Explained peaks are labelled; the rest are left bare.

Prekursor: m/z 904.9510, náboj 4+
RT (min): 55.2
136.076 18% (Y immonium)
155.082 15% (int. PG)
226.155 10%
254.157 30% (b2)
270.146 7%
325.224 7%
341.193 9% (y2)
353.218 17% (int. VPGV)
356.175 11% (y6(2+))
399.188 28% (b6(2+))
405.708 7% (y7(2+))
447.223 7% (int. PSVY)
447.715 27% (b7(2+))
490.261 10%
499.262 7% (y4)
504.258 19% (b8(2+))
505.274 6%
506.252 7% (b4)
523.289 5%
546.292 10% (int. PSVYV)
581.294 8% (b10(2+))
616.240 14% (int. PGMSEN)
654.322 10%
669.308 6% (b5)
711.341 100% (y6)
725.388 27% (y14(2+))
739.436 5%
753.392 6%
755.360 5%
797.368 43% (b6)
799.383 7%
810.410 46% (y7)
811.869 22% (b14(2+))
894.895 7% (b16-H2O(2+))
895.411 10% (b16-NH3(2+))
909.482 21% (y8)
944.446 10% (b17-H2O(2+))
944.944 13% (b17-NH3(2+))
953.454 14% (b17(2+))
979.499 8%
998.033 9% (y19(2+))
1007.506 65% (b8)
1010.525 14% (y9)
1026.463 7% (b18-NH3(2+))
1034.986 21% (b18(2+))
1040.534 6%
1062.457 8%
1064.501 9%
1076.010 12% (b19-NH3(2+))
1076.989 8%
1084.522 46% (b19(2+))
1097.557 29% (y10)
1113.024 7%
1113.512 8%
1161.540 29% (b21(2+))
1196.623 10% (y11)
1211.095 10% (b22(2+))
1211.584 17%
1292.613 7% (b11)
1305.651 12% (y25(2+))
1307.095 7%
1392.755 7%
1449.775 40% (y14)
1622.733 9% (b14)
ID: RPHDYQPLPGMSENPSVYVPGVVSTVVPDSAH[+57.0215]K
Confidence: likely, 70%
Measured neutral mass: 3615.775 Da

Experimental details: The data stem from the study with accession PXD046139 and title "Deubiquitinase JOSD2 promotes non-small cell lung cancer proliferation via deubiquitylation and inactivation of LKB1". The sample is from Homo sapiens. Experimental condition: material: cell lysate affinity pull-down. Peptides were produced with trypsin as the protease. Tandem mass spectra were obtained on Q Exactive Plus by means of HCD fragmentation.